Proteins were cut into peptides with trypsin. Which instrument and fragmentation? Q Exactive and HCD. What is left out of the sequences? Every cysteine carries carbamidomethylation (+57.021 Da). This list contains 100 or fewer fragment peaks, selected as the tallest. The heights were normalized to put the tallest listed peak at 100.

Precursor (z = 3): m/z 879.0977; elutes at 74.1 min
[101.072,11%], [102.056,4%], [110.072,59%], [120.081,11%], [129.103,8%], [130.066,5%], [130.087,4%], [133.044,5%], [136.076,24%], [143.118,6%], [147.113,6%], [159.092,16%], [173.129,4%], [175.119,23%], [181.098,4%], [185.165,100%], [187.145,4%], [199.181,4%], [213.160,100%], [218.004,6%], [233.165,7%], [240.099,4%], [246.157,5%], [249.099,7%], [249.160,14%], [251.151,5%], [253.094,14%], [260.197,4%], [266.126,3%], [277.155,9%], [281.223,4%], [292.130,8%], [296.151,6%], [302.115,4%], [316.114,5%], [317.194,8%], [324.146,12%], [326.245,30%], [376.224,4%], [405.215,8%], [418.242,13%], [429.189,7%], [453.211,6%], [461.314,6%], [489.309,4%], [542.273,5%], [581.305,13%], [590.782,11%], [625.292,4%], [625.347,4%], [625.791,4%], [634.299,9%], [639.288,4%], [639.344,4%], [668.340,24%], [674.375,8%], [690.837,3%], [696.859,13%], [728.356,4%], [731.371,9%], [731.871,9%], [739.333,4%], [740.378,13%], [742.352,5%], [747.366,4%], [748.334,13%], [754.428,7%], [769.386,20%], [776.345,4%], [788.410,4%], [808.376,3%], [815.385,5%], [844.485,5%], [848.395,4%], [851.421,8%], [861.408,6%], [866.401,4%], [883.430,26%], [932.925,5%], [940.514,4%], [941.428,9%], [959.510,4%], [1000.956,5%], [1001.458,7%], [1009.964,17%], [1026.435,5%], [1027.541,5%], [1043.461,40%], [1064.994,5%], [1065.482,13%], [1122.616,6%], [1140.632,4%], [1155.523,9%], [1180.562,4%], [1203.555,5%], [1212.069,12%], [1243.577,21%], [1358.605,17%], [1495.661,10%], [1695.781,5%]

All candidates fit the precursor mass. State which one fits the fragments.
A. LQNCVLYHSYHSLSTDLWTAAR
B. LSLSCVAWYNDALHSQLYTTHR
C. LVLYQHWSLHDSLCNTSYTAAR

C fits best. How many b and y ions match? 5 for A, 2 for B and 29 for C.

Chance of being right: 0.99
Labelled peaks:
* 101.072 = Imm-Q
* 110.072 = Imm-H
* 133.044 = Imm-C(cam)
* 136.076 = Imm-Y
* 159.092 = Imm-W
* 175.119 = y1
* 185.165 = a2
* 213.160 = b2
* 246.157 = y2
* 249.160 = internal-LY-CO
* 251.151 = internal-LH
* 253.094 = internal-HD
* 266.126 = internal-QH
* 277.155 = internal-LY
* 292.130 = internal-YQ
* 296.151 = internal-HW-CO
* 317.194 = y3
* 324.146 = internal-HW
* 326.245 = b3
* 376.224 = internal-VLY
* 405.215 = internal-LYQ
* 418.242 = y4
* 429.189 = internal-YQH
* 453.211 = internal-SLHD
* 461.314 = a4
* 489.309 = b4
* 542.273 = internal-LYQH
* 581.305 = y5
* 639.344 = b10 2+
* 668.340 = y6
* 696.859 = b11 2+
* 731.371 = b12-H2O 2+
* 731.871 = b12-H2O 2+ 13C
* 739.333 = y13-H2O 2+
* 740.378 = b12 2+
* 748.334 = y13 2+
* 754.428 = b6
* 769.386 = y7
* 788.410 = b13-NH3 2+
* 808.376 = y20 3+
* 848.395 = y15 2+
* 866.401 = y8-NH3
* 883.430 = y8
* 932.925 = y16-NH3 2+
* 940.514 = b7
* 941.428 = y16 2+
* 1000.956 = y17-H2O 2+
* 1001.458 = y17-NH3 2+
* 1009.964 = y17 2+
* 1026.435 = y9-NH3
* 1027.541 = b8
* 1043.461 = y9
* 1064.994 = y18-H2O 2+
* 1065.482 = y18-NH3 2+
* 1122.616 = b9-H2O
* 1140.632 = b9
* 1155.523 = y19 2+
* 1203.555 = y20-NH3 2+
* 1212.069 = y20 2+
* 1243.577 = y11
* 1358.605 = y12
* 1495.661 = y13
* 1695.781 = y15